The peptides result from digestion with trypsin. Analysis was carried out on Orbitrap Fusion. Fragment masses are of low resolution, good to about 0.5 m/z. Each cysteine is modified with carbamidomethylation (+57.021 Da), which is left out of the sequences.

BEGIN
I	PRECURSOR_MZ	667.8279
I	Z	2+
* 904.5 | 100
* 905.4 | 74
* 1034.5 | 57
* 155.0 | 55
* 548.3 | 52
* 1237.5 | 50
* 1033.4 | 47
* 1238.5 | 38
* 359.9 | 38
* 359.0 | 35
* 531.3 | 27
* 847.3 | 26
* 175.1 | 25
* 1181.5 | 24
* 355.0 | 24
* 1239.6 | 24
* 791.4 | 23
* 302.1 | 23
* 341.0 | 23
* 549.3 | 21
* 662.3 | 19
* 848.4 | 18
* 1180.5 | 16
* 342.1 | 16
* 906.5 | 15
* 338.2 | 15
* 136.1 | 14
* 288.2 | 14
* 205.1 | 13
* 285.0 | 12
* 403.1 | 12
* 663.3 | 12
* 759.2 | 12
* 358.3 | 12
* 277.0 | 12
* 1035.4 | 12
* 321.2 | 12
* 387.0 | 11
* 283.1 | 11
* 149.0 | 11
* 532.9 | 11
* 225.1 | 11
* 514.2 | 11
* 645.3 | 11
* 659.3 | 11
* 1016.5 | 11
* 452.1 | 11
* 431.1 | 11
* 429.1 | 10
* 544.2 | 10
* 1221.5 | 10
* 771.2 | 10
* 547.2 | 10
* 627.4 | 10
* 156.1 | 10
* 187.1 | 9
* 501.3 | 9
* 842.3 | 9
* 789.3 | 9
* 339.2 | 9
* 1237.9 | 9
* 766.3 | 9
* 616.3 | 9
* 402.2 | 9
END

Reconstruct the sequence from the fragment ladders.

The precursor at m/z 667.8279 with charge 2+ has a neutral mass of 1333.641 Da.

y ions in order from the C-terminus, measured from water plus a proton (19.018):
y1 175.1: +156.1 = R
y2 338.2: +163.1 = Y
y4 548.3: +210.1 = maybe L/I + P; order not shown
y5 662.3: +114.0 = N
y7 847.3: +185.0 = maybe A + N, or G + K/Q; order not shown
y8 904.5: +57.2 = G
y9 1033.4: +128.9 = E
y10 1180.5: +147.1 = F
y11 1237.5: +57.0 = G
Remainder from the last y ion to MH+: 97.1 = P

b series | from N-terminus | start H+ (1.007):
b2 155.0: +154.0 = maybe G + P; order not shown
b3 302.1: +147.1 = F
b4 431.1: +129.0 = E

So far the sequence reads PGFEG(185.0 Da)N(210.1 Da)YR, with masses in place of the unread parts.

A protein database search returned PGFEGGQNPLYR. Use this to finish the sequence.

GQ weighs 185.080, for the gap of 185.0.
PL weighs 210.137, for the gap of 210.1.
The peptide's calculated mass is 1333.641 Da.

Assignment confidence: firm
Peak labels: y8 (904.5), y8 13C (905.4), b2 (155.0), y4 (548.3), y11 (1237.5), y9 (1033.4), y4-NH3 (531.3), y7 (847.3), y1 (175.1), b3 (302.1), y4 13C (549.3), y5 (662.3), y7 13C (848.4), y10 (1180.5), y2 (338.2), immonium Y (136.1), a4 (403.1), y5-NH3 (645.3), b4 (431.1)